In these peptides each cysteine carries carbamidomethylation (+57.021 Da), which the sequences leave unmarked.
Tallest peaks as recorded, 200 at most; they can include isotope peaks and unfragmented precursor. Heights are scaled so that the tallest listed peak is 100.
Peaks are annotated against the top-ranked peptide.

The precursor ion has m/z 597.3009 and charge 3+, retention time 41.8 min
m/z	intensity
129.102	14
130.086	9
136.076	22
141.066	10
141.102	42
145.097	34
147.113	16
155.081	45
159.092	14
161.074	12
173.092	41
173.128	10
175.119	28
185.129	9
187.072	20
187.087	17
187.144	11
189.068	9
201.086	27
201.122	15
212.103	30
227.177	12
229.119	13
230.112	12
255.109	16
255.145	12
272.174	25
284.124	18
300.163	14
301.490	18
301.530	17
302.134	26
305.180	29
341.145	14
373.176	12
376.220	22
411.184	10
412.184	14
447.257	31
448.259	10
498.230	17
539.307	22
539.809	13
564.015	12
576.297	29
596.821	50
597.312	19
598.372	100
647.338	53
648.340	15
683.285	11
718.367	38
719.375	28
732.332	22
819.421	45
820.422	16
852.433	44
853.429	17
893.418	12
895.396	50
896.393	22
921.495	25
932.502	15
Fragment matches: y1+ +K at 147.11 | y3+ +SA at 305.18 | y4+ +A at 376.22 | y5+ +A at 447.26 | y6+ +E at 576.30 | y7+ +A at 647.34 | y8+ +A at 718.37 | y9+ +T at 819.42 | y10+ +L at 932.50 | b2+ +AT at 173.09 | b3+ +E at 302.13 | b4+ +A at 373.18 | y1-H2O+ at 129.10 | y1-NH3+ at 130.09 | y2-NH3+ at 201.12 | b2-H2O+ at 155.08 | b3-H2O+ at 284.12 | a2+ at 145.10 | int. AL at 185.13 | int. DA at 187.07 | int. EA at 201.09 | int. AAS-H2O at 212.10 | int. LD at 229.12 | int. AAS at 230.11 | y5+ iso1 at 448.26 | y7+ iso1 at 648.34 | y8+ iso1 at 719.38 | y9+ iso1 at 820.42
Sequence: ATEALDAGELTAAEAASAK (99%)
Precursor error: +3.8 ppm | Explained intensity: 47% | Measured neutral mass: 1788.881 Da

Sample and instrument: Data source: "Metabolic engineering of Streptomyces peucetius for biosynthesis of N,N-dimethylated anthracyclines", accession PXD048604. Taxonomy: Streptomyces peucetius subsp. caesius. For digestion, trypsin was used. Instrument and fragmentation method: Q Exactive HF, HCD.